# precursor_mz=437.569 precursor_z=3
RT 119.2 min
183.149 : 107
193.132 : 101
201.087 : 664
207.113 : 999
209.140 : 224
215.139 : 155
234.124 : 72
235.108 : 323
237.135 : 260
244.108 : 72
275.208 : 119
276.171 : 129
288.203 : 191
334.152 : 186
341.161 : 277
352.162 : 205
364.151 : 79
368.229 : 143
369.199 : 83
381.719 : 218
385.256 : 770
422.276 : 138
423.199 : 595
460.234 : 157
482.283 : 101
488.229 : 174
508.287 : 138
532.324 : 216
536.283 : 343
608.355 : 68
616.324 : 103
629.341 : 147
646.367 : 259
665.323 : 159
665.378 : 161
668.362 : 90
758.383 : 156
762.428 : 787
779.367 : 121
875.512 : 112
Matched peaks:
288.203,y2 +LR
385.256,y3 +P
193.132,y3^2
532.324,y4 +F
646.367,y5 +N
237.135,b2 +HV
352.162,b3 +D
423.199,b4 +A
536.283,b5 +L
665.323,b6 +E
779.367,b7 +N
368.229,y3-NH3
629.341,y5-NH3
758.383,y6-NH3
334.152,b3-H2O
209.140,a2
508.287,a5
Match: HVDALENFPLR
Probability: 99%
Modifications: none | Formula: C59H91N17O17 | Explained intensity: 45% | Cleavages seen: 8 of 10 | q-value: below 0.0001 | Source protein: Chlorobiumquinone synthase BchC related protein (CT1197, Q8KD57) | Location: 176-186
Likely also present: AYAELPGWFKK, charge 3, m/z 437.24; its peaks: b2 235.108, y2 275.208, y3 422.276, y4 608.355, y5 665.378, y6 762.428, y7 875.512

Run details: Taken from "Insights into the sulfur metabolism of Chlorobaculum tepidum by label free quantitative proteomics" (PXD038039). The biological source of the sample is Chlorobaculum tepidum TLS. Sample details: material: whole cell lysate; time: 40 hours post incubation. Digestion of the proteins employed trypsin. Fragmentation was carried out by HCD.